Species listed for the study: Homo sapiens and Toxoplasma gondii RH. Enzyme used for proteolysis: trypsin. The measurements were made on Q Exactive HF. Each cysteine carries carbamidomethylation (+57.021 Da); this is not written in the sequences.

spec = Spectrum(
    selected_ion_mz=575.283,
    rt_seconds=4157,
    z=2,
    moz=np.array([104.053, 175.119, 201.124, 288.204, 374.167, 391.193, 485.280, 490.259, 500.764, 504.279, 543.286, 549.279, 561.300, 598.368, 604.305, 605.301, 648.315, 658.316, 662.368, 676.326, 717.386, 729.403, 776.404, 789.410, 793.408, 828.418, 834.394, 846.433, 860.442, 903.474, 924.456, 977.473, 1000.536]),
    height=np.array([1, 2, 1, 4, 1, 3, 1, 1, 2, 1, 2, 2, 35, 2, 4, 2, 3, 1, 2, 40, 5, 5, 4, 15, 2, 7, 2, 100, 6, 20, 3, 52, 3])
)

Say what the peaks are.
104.053 is M immonium, 175.119 is y1, 201.124 is int LS, 374.167 is y3-NH3, 391.193 is y3, 504.279 is y4, 543.286 is y5-H2O, 561.300 is y5, 658.316 is y6-H2O, 676.326 is y6, 789.410 is y7, 828.418 is y8-H2O, 846.433 is y8, 977.473 is y9

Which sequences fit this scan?
ATMGLDGLSER [99%]